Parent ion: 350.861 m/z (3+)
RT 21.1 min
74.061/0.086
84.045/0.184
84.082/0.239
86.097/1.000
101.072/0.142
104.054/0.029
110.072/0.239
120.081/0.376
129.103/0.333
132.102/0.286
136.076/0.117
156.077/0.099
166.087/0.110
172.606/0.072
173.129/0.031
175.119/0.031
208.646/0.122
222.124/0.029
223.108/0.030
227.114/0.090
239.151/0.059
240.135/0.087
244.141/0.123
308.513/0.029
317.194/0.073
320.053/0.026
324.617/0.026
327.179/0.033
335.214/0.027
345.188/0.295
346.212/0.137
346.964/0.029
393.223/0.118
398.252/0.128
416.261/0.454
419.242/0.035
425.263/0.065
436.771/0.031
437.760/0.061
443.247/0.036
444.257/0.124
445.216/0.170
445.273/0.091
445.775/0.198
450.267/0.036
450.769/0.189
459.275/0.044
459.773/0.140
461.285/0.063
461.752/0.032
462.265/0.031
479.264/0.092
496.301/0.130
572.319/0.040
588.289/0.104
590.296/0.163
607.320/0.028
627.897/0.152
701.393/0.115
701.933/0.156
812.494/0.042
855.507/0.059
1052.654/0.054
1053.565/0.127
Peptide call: SRTVQKQGF
Confidence: high
Modified residues: none | Elemental formula: C45H75N15O14 | Monoisotopic mass: 1049.5618 Da | Bonds covered: 6 of 8 | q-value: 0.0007 | Measured neutral mass: 1049.561 Da | Stretches of unproven order: S1-R2, K6-Q7
Labelled peaks:
a(4): 416.261
imm F: 120.081
b(3): 345.188
imm K-17: 84.082
imm Q-17: 84.045
y(5)-17: 590.296
imm Q: 101.072
b(4): 444.257
b(2): 244.141
y(1): 166.087
y(4): 479.264
b(2)-17: 227.114
y(4)^2+: 240.135
imm T: 74.061
a(3): 317.194
b(5): 572.319
b(8)^2+: 443.247
b(3)-18: 327.179
y(2): 223.108
y(5): 607.320

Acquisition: The specimen is from Homo sapiens. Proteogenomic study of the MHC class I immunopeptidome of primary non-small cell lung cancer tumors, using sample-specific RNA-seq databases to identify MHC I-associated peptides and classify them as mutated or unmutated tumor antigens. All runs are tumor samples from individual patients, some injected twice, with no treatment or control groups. Conditions of this sample: material: lung tumor tissue; clinical group: non-small cell lung carcinoma; extract: MHC class I immunoprecipitation (W6/32), eluted peptides. Protease treatment was omitted before the peptides were measured. Analysis was carried out on orbitrap.